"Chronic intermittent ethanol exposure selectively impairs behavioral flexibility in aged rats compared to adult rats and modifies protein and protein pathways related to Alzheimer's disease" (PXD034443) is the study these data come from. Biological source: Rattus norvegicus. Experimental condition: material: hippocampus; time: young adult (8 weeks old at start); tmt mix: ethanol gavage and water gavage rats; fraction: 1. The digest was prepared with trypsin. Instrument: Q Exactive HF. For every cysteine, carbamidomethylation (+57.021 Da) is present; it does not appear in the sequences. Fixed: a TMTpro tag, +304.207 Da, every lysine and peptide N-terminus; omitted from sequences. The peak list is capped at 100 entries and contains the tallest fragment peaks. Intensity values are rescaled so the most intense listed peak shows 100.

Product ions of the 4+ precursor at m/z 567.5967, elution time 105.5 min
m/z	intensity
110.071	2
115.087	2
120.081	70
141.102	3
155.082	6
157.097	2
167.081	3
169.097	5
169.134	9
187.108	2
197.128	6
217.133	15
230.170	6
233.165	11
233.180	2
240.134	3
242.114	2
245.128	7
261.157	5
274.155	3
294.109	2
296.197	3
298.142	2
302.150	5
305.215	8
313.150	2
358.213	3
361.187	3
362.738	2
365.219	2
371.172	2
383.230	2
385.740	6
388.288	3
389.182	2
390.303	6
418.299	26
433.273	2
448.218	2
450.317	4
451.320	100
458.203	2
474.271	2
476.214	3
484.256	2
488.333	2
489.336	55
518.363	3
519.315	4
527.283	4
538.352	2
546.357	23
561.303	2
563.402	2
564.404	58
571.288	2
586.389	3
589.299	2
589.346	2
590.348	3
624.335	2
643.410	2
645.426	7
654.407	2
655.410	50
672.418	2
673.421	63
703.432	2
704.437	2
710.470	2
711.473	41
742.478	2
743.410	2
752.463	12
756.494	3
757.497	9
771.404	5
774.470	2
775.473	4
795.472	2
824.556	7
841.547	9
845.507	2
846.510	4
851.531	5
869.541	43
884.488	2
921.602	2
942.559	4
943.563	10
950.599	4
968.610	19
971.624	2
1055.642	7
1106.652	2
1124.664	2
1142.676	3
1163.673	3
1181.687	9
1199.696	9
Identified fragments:
451.320	y1
564.404	y2
711.473	y3
824.556	y4
971.624	y5
418.299	b1
489.336	b2
586.389	b3
673.421	b4
869.541	b6
968.610	b7
1055.642	b8
1142.676	b9
1199.696	b10
655.410	b4-H2O
752.463	b5-H2O
851.531	b6-H2O
950.599	b7-H2O
1124.664	b9-H2O
1181.687	b10-H2O
390.303	a1
645.426	a4
841.547	a6
141.102	int(AP-CO)
155.082	int(GP)
169.097	int(AP)
169.134	int(PV-CO)
187.108	int(VS)
197.128	int(PV)
217.133	int(PF-CO)
242.114	int(SGP)
245.128	int(PF)
296.197	int(PVV)
302.150	int(GPF)
358.213	int(PFL)
383.230	int(SPVV)
389.182	int(SGPF)
527.283	int(PVVSSG)
120.081	F immonium
305.215	intact tag
Match: IAPSPVVSSGPFLFIK
Estimated confidence: 99%
Precursor mass error: -0.4 ppm; Protein match: Neuropilin-1 (Nrp1, Q9QWJ9); Residues: 107-122; Order taken from the database: P5-V6
Apparently also in the isolation window: AGLPLPAALAFVPR/3 at m/z 566.35, with b2 433.273, b3 546.357, y5 589.346, b4 643.410, b5 756.494